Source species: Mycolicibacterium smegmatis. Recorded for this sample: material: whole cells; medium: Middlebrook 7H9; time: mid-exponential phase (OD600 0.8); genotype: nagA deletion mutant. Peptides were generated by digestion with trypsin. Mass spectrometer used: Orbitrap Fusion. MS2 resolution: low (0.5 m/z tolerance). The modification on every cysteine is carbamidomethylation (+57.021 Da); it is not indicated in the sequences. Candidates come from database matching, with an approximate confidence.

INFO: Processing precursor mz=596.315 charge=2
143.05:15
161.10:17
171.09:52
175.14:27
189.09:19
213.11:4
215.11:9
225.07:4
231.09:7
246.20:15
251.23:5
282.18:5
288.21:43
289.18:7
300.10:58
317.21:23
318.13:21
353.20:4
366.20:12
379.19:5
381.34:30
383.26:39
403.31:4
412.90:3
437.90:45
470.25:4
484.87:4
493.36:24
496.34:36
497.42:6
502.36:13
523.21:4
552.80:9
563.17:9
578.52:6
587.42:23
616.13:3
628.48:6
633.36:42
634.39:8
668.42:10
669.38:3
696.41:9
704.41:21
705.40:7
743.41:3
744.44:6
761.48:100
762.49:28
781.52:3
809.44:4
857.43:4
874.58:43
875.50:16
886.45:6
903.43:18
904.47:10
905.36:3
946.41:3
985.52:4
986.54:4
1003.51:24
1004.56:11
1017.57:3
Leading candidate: STELGAHLHAR
Certainty: 0.99
Other contenders: none close
PTMs: none
Formula: C50H82N18O16
Calculated mass: 1190.6156 Da
Backbone bonds with an ion: 10 of 10
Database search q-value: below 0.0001
Measured neutral mass: 1190.615 Da
Stretches of unproven order: none
Fragment matches:
143.05:15 [none]
161.10:17 [a2]
171.09:52 [b2-H2O]
175.14:27 [y1]
189.09:19 [b2]
213.11:4 [none]
215.11:9 [none]
225.07:4 [none]
231.09:7 [none]
246.20:15 [y2]
251.23:5 [none]
282.18:5 [none]
288.21:43 [none]
289.18:7 [none]
300.10:58 [b3-H2O]
317.21:23 [y5++]
318.13:21 [b3]
353.20:4 [none]
366.20:12 [y3-NH3]
379.19:5 [none]
381.34:30 [y7++]
383.26:39 [y3]
403.31:4 [a4]
412.90:3 [none]
437.90:45 [y8++]
470.25:4 [b5-H2O]
484.87:4 [none]
493.36:24 [y9-H2O++]
496.34:36 [y4]
497.42:6 [y4 13C]
502.36:13 [y9++]
523.21:4 [none]
552.80:9 [y10++]
563.17:9 [none]
578.52:6 [none]
587.42:23 [p-H2O++]
616.13:3 [none]
628.48:6 [none]
633.36:42 [y5]
634.39:8 [y5 13C]
668.42:10 [none]
669.38:3 [none]
696.41:9 [b7]
704.41:21 [y6]
705.40:7 [y6 13C]
743.41:3 [y7-H2O]
744.44:6 [y7-NH3]
761.48:100 [y7]
762.49:28 [y7 13C]
781.52:3 [a8]
809.44:4 [b8]
857.43:4 [y8-NH3]
874.58:43 [y8]
875.50:16 [y8 13C]
886.45:6 [none]
903.43:18 [none]
904.47:10 [none]
905.36:3 [none]
946.41:3 [b9]
985.52:4 [y9-H2O]
986.54:4 [y9-NH3]
1003.51:24 [y9]
1004.56:11 [y9 13C]
1017.57:3 [b10]